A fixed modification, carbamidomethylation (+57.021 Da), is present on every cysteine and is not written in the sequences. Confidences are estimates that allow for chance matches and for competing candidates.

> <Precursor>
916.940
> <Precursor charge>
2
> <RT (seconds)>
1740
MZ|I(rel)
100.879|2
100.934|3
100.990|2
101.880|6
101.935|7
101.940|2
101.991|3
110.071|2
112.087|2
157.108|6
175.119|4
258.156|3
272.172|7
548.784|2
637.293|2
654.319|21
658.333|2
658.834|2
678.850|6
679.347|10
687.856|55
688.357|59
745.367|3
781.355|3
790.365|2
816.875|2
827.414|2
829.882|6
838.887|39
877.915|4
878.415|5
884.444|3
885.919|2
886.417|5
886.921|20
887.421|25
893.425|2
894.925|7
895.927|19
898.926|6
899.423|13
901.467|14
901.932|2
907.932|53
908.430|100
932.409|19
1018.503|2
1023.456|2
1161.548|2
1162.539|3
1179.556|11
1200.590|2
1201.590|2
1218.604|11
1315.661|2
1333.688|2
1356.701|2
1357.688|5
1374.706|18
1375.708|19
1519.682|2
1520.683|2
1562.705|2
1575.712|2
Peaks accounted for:
ion	m/z
y1	175.119
y2	272.172
y6	901.467
y8	1179.556
y12	1575.712
y13(2+)	838.887
b2	258.156
b6	654.319
b8	932.409
b12(2+)	781.355
b13(2+)	829.882
y1-18	157.108
y6-17	884.444
y8-18	1161.548
y8-17	1162.539
b6-17	637.293
parent-18(2+)	907.932
parent-17(2+)	908.430
immonium R-17	112.087
Peptide call: RTPSPDYDFYYRPR
Certainty: 90%
Modified residues: none; Explained intensity: 46%; Bonds covered: 6 of 13; Source protein: Titin (TTN, Q8WZ42); Location: 32997-33010; Protein's organism: Homo sapiens; Observed mass: 1831.865 Da; Stretches of unproven order: P3-D6, Y7-D8, F9-R12

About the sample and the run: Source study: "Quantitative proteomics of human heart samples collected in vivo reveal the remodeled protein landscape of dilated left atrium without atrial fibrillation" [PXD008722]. Sample: Homo sapiens. Sample conditions: material: right atrium biopsy; clinical group: mitral valve regurgitation; fraction: 7. The proteins underwent trypsin digestion. Peptides were fragmented with HCD and the spectra were recorded on Q Exactive.